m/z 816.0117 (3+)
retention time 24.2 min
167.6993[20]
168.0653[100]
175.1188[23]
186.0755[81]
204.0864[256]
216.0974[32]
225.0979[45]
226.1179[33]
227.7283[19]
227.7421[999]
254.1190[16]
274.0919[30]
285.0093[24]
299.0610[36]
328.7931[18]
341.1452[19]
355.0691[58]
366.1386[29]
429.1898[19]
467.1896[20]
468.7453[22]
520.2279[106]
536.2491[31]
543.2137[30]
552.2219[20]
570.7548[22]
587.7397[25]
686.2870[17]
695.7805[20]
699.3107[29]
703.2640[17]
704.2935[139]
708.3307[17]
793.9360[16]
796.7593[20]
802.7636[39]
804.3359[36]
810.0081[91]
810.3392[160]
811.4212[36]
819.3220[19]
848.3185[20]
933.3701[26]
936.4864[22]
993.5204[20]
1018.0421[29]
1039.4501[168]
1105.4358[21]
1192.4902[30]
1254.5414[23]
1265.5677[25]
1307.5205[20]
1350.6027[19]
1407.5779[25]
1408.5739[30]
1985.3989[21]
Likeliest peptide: HSGFSTSDNSTANTPQDYSGNMK (0.90)
Mods: none | Elemental formula: C99H148N30O41S | Intensity explained: 33% | Bonds covered: 10 of 22 | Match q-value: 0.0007 | Precursor neutral mass: 2445.013 Da | Order taken from the database: H1-S2, G3-F4, S5-S7, S10-A12, P15-D17, S19-K23
Peaks accounted for:
167.6993[20] [none]
168.0653[100] [none]
175.1188[23] [none]
186.0755[81] [none]
204.0864[256] [none]
216.0974[32] [none]
225.0979[45] [b2]
226.1179[33] [none]
227.7283[19] [none]
227.7421[999] [none]
254.1190[16] [none]
274.0919[30] [none]
285.0093[24] [none]
299.0610[36] [none]
328.7931[18] [none]
341.1452[19] [internal-PQD]
355.0691[58] [none]
366.1386[29] [none]
429.1898[19] [b4]
467.1896[20] [b9^2]
468.7453[22] [none]
520.2279[106] [y9^2]
536.2491[31] [y5]
543.2137[30] [none]
552.2219[20] [b11-H2O^2]
570.7548[22] [y10^2]
587.7397[25] [b12-H2O^2]
686.2870[17] [b7-H2O]
695.7805[20] [b14-NH3^2]
699.3107[29] [y6]
703.2640[17] [none]
704.2935[139] [b7]
708.3307[17] [none]
793.9360[16] [none]
796.7593[20] [none]
802.7636[39] [none]
804.3359[36] [none]
810.0081[91] [precursor-H2O^3]
810.3392[160] [precursor-NH3^3]
811.4212[36] [none]
819.3220[19] [b8]
848.3185[20] [none]
933.3701[26] [b9]
936.4864[22] [none]
993.5204[20] [none]
1018.0421[29] [none]
1039.4501[168] [y9]
1105.4358[21] [none]
1192.4902[30] [b12]
1254.5414[23] [y11]
1265.5677[25] [none]
1307.5205[20] [none]
1350.6027[19] [none]
1407.5779[25] [b14]
1408.5739[30] [b14 M+1]
1985.3989[21] [none]

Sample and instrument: The peptides result from digestion with trypsin. The experiment used HCD for fragmentation.